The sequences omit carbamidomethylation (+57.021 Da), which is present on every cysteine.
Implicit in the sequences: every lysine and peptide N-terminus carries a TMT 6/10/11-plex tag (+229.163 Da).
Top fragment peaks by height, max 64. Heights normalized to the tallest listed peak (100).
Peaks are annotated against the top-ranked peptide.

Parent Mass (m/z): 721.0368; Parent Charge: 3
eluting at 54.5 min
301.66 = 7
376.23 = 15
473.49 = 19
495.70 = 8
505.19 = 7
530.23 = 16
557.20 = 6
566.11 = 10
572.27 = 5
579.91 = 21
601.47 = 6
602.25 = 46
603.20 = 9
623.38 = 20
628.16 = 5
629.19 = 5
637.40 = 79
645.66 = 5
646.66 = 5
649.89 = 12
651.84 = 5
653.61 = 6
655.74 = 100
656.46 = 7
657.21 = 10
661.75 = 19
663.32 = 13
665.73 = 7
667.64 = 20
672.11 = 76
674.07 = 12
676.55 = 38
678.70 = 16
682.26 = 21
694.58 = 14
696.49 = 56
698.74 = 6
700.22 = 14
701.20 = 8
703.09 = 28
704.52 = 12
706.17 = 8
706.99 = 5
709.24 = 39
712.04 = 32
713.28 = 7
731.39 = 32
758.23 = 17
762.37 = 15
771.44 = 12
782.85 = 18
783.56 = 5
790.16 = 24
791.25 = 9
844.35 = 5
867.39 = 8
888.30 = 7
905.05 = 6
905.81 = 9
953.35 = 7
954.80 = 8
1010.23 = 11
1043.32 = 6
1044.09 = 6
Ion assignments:
* 376.23 = y_1 +K
* 505.19 = y_2 +E
* 602.25 = y_3 +P
* 301.66 = y_3++
* 905.05 = y_6 +DTS
* 758.23 = y_12++
* 703.09 = b_4
* 495.70 = b_7++ +SSL
* 672.11 = y_4-NH3
* 709.24 = y_12-H3PO4++
* 628.16 = b_3-H2O
* 530.23 = b_8-H3PO4++
* 579.91 = b_9-H3PO4++
* 731.39 = b_12-H3PO4++
* 844.35 = b_14-H3PO4++
* 637.40 = b_10-H3PO4++ or y_10-H3PO4++
* 790.16 = y_5 or b_5
* 603.20 = y_3 M+1
Leading candidate: RPYGSSLS(+79.97)VDTSPEK (confidence 0.70); alternatively RPYGS(+79.97)SLSVDTSPEK (confidence 0.20); alternatively RPYGSSLSVDTS(+79.97)PEK (confidence 0.05)
Positional isomers that this scan does not fully resolve.
Protein match: USP6 N-terminal-like protein (Usp6nl, Q80XC3) | Residues: 658-672 | Precursor neutral mass: 2160.089 Da

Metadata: The sample was prepared from Mus musculus. Conditions of this sample: strain: Collaborative Cross strains (mixed in multiplex); material: liver; treatment: fasted 6 hours; extract: Fe-NTA phosphopeptide enrichment; multiplexed samples: male and female mice of 58 Collaborative Cross strains plus pooled reference. Peptides were produced with trypsin as the protease. Fragmentation method: CID. Fragment m/z values are accurate only to about 0.5.